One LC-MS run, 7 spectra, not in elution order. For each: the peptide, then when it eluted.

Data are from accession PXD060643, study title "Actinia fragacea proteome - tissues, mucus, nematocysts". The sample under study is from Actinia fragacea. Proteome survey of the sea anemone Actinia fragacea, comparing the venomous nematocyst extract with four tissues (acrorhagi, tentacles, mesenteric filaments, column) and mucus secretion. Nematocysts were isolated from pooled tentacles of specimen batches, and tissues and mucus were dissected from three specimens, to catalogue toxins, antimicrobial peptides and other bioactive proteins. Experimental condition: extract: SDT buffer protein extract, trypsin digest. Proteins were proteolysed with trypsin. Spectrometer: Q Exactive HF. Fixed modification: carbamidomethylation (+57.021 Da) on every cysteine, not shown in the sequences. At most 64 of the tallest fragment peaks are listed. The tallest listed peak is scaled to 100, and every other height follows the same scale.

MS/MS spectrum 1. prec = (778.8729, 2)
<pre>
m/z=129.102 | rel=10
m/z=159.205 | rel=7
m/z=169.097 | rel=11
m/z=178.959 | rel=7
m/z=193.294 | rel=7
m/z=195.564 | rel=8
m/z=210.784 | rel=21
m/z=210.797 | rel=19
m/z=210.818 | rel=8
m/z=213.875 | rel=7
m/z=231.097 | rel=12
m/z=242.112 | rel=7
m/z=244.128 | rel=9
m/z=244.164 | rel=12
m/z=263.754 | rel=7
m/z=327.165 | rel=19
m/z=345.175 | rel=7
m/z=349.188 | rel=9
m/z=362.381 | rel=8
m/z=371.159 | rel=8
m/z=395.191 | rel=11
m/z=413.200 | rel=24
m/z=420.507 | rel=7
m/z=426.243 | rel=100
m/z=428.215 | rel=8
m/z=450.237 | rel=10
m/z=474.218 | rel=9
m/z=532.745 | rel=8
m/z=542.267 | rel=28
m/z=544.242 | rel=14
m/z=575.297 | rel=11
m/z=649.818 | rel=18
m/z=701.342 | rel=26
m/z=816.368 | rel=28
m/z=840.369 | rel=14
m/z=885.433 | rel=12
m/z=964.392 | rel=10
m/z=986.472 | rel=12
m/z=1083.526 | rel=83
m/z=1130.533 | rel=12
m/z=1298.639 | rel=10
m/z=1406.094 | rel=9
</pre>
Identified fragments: 244.164 y2 +PK, 701.342 y6, 816.368 y7 +N[Deamidated], 986.472 y9 +AV, 1083.526 y10 +P, 542.267 y10++, 244.128 b3 +SGV, 345.175 b4 +T, 474.218 b5 +E, 129.102 y1-H2O, 327.165 b4-H2O
Candidate: SGVTEPAVN[Deamidated]AEQEPK, near certain, 98%
Eluted at 25.5 min

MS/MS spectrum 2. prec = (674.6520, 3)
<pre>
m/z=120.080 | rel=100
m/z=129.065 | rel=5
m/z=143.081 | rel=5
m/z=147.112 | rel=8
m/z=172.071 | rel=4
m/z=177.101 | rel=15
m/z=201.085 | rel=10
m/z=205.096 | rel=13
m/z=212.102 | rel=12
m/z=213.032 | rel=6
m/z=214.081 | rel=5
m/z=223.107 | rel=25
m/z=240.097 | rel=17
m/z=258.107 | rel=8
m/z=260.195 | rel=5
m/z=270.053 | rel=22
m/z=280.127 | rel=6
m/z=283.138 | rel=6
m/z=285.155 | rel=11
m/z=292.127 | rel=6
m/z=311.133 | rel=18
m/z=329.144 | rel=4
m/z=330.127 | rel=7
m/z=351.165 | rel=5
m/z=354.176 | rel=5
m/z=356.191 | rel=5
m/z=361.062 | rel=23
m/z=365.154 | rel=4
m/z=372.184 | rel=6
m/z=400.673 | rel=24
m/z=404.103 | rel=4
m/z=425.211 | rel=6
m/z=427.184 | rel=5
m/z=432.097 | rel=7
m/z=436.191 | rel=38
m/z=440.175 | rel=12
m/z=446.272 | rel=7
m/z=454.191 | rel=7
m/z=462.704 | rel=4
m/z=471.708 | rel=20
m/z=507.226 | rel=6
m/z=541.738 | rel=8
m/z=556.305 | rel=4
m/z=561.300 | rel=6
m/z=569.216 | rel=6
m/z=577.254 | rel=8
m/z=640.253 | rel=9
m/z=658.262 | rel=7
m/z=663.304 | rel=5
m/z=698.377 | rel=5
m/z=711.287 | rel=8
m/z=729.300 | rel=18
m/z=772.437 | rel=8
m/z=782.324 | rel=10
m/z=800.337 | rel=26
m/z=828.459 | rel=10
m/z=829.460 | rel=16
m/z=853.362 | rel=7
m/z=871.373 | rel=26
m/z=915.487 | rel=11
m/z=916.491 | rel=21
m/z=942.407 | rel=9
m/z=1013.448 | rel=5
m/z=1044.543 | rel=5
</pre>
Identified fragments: 223.107 y2 +FG, 280.127 y3 +G, 454.191 y5 +SS, 258.107 b2 +EQ, 329.144 b3 +A, 658.262 b6 +EEA, 729.300 b7 +A, 800.337 b8 +A, 871.373 b9 +A, 942.407 b10 +A, 1013.448 b11 +A, 205.096 y2-H2O, 663.304 y7-H2O, 240.097 b2-H2O, 311.133 b3-H2O, 440.175 b4-H2O, 569.216 b5-H2O, 640.253 b6-H2O, 711.287 b7-H2O, 782.324 b8-H2O, 853.362 b9-H2O, 143.081 internal AA, 172.071 internal GN, 201.085 internal AE, 285.155 internal LGN, 292.127 internal SGF, 330.127 internal AEE, 356.191 internal ALGN, 372.184 internal GNIS, 120.080 F immonium
Candidate: EQAEEAAAAAASALGNISSGFG, near certain, 99%
Eluted at 75.4 min

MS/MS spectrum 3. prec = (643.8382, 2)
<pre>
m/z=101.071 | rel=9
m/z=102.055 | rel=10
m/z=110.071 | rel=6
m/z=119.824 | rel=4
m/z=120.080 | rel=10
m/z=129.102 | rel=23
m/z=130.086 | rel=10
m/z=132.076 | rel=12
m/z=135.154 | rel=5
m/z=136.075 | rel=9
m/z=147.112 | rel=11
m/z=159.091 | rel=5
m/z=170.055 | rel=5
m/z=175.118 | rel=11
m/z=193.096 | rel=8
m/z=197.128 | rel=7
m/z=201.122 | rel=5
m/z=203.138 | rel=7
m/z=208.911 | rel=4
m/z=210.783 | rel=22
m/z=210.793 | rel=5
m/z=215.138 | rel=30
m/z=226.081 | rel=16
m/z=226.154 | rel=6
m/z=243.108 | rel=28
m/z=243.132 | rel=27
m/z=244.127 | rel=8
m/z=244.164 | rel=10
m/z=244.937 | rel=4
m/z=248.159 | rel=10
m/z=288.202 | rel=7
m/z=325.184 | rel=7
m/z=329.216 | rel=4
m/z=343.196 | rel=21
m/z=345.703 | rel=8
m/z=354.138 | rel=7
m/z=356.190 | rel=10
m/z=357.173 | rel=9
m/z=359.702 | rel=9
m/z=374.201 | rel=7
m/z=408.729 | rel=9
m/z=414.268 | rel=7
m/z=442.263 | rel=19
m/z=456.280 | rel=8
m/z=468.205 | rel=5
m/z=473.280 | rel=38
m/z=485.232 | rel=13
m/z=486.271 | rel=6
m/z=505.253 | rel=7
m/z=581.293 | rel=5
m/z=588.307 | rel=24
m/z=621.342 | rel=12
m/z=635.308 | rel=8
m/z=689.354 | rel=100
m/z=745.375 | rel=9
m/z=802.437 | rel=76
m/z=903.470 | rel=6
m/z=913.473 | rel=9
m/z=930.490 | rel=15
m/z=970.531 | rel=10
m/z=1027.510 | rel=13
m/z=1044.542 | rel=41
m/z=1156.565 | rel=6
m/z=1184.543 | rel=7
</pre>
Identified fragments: 175.118 y1 +R, 288.202 y2 +I, 473.280 y4 +AN, 588.307 y5 +D, 689.354 y6 +T, 802.437 y7 +L, 930.490 y8 +Q, 1044.542 y9 +N, 243.132 b2 +LE, 357.173 b3 +N, 485.232 b4 +Q, 913.473 y8-NH3, 1027.510 y9-NH3, 468.205 b4-NH3, 581.293 b5-NH3, 215.138 a2, 243.108 internal NQ, 325.184 internal QLT-H2O, 343.196 internal QLT, 356.190 internal NQL, 101.071 Q immonium, 102.055 E immonium
Candidate: LENQLTDANIR, near certain, 99%
Eluted at 31.2 min

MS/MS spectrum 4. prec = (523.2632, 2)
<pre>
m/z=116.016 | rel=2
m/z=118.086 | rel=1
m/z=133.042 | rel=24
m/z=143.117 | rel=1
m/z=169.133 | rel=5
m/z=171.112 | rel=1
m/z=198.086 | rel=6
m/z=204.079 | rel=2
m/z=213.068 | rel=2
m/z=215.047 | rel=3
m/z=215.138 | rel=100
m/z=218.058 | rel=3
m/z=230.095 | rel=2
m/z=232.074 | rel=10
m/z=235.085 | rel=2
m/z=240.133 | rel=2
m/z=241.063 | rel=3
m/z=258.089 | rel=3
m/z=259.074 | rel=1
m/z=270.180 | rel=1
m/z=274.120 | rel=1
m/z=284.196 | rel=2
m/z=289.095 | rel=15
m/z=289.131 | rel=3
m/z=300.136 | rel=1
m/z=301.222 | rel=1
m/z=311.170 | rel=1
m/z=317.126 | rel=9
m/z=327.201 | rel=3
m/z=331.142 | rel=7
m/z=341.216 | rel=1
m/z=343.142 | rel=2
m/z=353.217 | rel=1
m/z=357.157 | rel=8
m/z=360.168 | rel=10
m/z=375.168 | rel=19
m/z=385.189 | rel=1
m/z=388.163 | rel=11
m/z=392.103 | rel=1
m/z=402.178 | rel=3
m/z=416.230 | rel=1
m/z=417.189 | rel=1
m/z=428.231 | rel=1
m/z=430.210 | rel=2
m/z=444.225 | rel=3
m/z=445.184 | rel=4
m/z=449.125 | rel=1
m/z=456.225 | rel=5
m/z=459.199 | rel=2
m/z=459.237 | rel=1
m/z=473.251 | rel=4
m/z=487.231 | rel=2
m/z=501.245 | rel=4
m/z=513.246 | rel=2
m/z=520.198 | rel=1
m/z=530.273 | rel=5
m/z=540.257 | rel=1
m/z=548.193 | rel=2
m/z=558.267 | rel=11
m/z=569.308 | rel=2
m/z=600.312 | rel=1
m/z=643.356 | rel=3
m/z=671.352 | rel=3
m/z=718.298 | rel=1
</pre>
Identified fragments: 118.086 y1 +V, 215.138 y2 +P, 375.168 y3 +C, 232.074 b2 +AC, 289.095 b3 +G, 388.163 b4 +V, 501.245 b5 +I, 558.267 b6 +G, 671.352 b7 +I, 357.157 y3-H2O, 540.257 b6-H2O, 204.079 a2, 360.168 a4, 473.251 a5, 530.273 a6, 643.356 a7, 143.117 internal IG-CO, 171.112 internal IG, 218.058 internal CG, 230.095 internal CP-CO, 258.089 internal CP, 270.180 internal GVI, 274.120 internal IC, 284.196 internal IGI, 317.126 internal CGV, 327.201 internal GVIG, 331.142 internal GIC, 430.210 internal CGVI, 444.225 internal IGIC, 133.042 C(cam) immonium
Candidate: ACGVIGICPV, near certain, 99%
Eluted at 56.1 min

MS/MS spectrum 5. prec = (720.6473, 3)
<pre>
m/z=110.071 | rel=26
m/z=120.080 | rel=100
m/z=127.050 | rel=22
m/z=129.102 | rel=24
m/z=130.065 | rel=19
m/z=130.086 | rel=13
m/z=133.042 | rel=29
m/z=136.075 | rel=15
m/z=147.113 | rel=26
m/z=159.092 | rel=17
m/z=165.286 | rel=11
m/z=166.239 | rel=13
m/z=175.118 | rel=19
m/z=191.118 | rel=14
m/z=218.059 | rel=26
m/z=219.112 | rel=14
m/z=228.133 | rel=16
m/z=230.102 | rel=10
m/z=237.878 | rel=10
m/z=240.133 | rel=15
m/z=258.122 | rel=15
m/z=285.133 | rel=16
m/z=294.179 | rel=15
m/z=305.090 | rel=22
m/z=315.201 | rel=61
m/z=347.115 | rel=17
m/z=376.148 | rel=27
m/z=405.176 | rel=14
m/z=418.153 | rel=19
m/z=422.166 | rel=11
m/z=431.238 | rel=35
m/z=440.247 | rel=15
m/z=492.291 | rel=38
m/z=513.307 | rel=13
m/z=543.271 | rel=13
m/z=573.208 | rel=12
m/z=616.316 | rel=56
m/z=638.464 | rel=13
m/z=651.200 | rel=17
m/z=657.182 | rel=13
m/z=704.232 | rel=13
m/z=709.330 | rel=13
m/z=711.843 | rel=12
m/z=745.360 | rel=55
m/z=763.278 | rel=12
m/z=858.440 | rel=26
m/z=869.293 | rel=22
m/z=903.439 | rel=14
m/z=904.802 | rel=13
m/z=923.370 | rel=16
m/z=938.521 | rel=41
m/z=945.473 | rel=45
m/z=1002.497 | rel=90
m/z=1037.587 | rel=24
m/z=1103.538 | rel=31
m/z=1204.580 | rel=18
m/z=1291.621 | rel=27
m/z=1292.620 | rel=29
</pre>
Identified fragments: 147.113 y1 +K, 294.179 y2 +F, 431.238 y3 +H, 616.316 y5 +GQ, 745.360 y6 +E, 858.440 y7 +L, 945.473 y8 +S, 1002.497 y9 +G, 1103.538 y10 +T, 1204.580 y11 +T, 1291.621 y12 +S, 218.059 b2 +CG, 305.090 b3 +S, 651.200 b5 +CW, 869.293 b7 +AF, 129.102 y1-H2O, 130.086 y1-NH3, 543.271 y10-H2O++, 704.232 b6-H2O, 133.042 a1, 191.118 internal AF-CO, 219.112 internal AF, 258.122 internal WA, 285.133 internal HF, 347.115 internal CW, 418.153 internal CWA, 110.071 H immonium, 120.080 F immonium, 159.092 W immonium, 1292.620 y12 M+1
Candidate: CGSCWAFSTTGSLEGQHFK, near certain, 99%
Eluted at 47.8 min

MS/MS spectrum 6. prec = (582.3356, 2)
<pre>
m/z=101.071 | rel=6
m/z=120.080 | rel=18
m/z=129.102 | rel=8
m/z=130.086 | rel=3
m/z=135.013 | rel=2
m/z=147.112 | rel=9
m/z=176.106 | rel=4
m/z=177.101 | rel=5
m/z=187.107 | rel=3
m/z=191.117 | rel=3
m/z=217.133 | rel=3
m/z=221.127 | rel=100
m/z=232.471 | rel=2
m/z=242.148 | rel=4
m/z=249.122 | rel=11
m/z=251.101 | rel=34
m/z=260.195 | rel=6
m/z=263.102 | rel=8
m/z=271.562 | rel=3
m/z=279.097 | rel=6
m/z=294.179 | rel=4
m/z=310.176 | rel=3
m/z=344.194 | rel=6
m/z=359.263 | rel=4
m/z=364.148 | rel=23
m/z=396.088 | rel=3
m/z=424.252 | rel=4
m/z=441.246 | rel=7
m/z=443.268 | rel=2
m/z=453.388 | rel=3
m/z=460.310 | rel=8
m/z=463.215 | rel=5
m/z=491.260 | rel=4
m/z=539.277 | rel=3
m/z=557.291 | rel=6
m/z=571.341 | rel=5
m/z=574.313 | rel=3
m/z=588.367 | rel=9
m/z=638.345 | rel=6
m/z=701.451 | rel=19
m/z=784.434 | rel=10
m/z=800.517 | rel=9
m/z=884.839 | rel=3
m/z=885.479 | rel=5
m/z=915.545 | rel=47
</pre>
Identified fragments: 147.112 y1 +K, 260.195 y2 +L, 359.263 y3 +V, 460.310 y4 +T, 588.367 y5 +Q, 701.451 y6 +L, 800.517 y7 +V, 915.545 y8 +D, 249.122 b2 +TF, 364.148 b3 +D, 463.215 b4 +V, 129.102 y1-H2O, 130.086 y1-NH3, 571.341 y5-NH3, 221.127 a2, 242.148 internal LQ, 263.102 internal FD, 101.071 Q immonium, 120.080 F immonium
Candidate: TFDVLQTVLK, near certain, 99%
Eluted at 73.7 min

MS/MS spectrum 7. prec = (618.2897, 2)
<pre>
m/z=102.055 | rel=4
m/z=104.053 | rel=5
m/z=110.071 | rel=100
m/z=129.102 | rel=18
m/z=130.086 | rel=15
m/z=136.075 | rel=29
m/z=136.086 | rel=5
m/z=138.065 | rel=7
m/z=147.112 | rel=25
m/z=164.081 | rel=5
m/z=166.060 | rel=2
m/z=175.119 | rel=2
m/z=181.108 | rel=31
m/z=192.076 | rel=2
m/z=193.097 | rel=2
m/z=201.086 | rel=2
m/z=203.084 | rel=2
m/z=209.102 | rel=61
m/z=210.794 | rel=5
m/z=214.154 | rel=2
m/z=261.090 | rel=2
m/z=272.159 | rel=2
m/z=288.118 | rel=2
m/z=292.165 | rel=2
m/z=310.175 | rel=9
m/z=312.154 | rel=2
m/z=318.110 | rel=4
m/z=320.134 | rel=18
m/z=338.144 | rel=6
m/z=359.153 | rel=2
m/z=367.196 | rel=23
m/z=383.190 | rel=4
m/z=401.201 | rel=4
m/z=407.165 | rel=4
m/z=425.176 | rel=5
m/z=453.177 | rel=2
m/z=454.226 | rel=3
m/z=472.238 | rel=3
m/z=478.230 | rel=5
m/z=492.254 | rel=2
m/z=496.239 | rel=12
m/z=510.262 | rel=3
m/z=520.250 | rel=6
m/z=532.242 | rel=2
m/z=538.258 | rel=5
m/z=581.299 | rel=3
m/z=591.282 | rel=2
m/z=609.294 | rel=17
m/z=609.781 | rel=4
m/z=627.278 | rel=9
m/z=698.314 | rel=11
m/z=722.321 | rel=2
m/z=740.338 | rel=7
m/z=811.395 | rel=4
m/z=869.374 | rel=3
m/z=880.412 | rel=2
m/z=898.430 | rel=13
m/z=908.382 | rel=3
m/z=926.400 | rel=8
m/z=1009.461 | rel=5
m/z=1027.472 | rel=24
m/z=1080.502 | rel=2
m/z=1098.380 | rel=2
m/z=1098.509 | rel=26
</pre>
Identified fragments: 147.112 y1 +K, 310.175 y2 +Y, 367.196 y3 +G, 496.239 y4 +E, 627.278 y5 +M, 698.314 y6 +A, 811.395 y7 +I, 898.430 y8 +S, 1027.472 y9 +E, 1098.509 y10 +A, 209.102 b2 +HA, 338.144 b3 +E, 425.176 b4 +S, 538.258 b5 +I, 609.294 b6 +A, 740.338 b7 +M, 869.374 b8 +E, 926.400 b9 +G, 129.102 y1-H2O, 130.086 y1-NH3, 292.165 y2-H2O, 478.230 y4-H2O, 880.412 y8-H2O, 1009.461 y9-H2O, 1080.502 y10-H2O, 320.134 b3-H2O, 407.165 b4-H2O, 520.250 b5-H2O, 591.282 b6-H2O, 722.321 b7-H2O, 908.382 b9-H2O, 181.108 a2, 510.262 a5, 581.299 a6, 201.086 internal AE, 203.084 internal AM, 261.090 internal ME, 272.159 internal SIA, 288.118 internal AES, 318.110 internal MEG, 401.201 internal AESI, 102.055 E immonium, 104.053 M immonium, 110.071 H immonium, 136.075 Y immonium
Candidate: HAESIAMEGYK, near certain, 99%
Eluted at 20.1 min